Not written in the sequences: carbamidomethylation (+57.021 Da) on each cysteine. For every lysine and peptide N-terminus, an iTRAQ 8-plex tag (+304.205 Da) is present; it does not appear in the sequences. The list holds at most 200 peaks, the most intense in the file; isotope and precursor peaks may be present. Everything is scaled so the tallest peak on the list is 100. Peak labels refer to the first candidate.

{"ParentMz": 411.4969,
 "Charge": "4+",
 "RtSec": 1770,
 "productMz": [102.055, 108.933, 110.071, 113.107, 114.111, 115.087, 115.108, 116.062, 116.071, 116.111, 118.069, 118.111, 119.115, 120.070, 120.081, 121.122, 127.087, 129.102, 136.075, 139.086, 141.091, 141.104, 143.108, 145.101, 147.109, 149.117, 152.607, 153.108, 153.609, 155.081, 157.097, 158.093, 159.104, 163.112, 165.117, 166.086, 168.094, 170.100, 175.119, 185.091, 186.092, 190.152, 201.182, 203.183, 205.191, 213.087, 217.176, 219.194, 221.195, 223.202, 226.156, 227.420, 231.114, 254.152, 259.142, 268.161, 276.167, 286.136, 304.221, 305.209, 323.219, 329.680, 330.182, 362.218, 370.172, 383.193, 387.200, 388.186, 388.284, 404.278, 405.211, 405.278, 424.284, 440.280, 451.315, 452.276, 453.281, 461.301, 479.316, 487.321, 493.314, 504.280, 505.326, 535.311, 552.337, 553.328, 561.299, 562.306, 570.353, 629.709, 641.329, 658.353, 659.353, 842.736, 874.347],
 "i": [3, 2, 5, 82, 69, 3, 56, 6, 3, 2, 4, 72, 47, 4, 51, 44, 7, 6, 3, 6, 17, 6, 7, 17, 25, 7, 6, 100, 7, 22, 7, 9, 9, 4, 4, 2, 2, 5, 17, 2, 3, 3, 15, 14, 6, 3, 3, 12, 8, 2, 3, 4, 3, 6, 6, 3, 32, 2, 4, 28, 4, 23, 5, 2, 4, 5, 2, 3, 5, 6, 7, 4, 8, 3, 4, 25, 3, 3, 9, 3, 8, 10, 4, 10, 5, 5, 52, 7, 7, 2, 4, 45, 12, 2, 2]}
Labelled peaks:
175.119,y_1 +R
276.167,y_2 +T
405.211,y_3 +E
504.280,y_4 +V
561.299,y_5 +G
658.353,y_6 +P
329.680,y_6^2
452.276,b_1 +F
553.328,b_2 +T
493.314,b_3^2 +K
570.353,b_5^2 +PG
158.093,y_1-17
259.142,y_2-17
387.200,y_3-18
388.186,y_3-17
641.329,y_6-17
424.284,a_1
254.152,internal PGV
383.193,internal PGVE
102.055,E immonium
113.107,tag reporter
114.111,tag reporter
115.108,tag reporter
116.111,tag reporter
118.111,tag reporter
119.115,tag reporter
121.122,tag reporter
330.182,y_6^2 iso1
453.281,b_1 iso1
562.306,y_5 iso1
659.353,y_6 iso1
Top candidate: FTKPGVETR (0.99)
Calculated mass: 1641.9664 Da
Source protein: Sterol carrier protein 2 (SCP2, A0A452DRP4)
Position in protein: 24-32
Organism: Capra hircus
Measured neutral mass: 1641.958 Da

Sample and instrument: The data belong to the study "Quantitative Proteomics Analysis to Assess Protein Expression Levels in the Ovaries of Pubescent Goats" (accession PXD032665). The specimen is from Capra hircus. Sample conditions: strain: Anhui white goat; material: ovary; itraq mix: prepubertal and pubertal ovaries. Peptides were generated by digestion with trypsin. The instrument used was Q Exactive HF.